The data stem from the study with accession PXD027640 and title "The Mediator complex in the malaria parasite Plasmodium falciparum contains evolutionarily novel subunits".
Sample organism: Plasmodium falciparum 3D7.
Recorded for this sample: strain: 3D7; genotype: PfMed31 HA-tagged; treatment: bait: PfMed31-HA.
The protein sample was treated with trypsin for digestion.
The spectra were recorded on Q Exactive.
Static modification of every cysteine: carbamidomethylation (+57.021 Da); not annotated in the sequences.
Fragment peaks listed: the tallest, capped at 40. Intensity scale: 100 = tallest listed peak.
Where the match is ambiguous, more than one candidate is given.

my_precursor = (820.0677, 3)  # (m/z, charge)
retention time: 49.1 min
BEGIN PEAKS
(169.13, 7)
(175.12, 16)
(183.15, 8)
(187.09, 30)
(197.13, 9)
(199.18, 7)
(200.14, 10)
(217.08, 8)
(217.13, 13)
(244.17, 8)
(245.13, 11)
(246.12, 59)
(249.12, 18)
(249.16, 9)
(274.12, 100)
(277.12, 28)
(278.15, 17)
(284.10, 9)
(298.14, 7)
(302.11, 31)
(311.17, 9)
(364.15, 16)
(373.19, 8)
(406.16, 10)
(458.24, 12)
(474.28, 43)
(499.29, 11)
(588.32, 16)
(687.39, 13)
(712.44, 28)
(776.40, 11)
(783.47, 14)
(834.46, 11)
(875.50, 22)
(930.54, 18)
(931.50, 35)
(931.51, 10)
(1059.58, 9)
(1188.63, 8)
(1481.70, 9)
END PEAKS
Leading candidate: SWVSEFLKEYEEPFVNPVMK, probability 90%
Modifications: none; Molecular formula: C116H168N24O33S; Calculated mass: 2457.1926 Da; Explained intensity: 62%; Bond coverage: 9 of 19; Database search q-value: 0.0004; From protein: High molecular weight rhoptry protein 3 (RhopH3, Q8I395); Neutral mass: 2457.181 Da
Fragment assignments:
* 169.13 = PV-CO internal
* 197.13 = PV internal
* 217.08 = SE internal
* 217.13 = PF-CO internal
* 245.13 = PF internal
* 246.12 = a2
* 249.12 = EF-CO internal
* 274.12 = b2
* 277.12 = EF internal
* 278.15 = y2
* 311.17 = VNP internal
* 364.15 = SEF internal
* 373.19 = b3
* 458.24 = PFVN internal
* 474.28 = y4
* 588.32 = y5
* 687.39 = y6
* 834.46 = y7
* 931.50 = y8
* 1481.70 = y12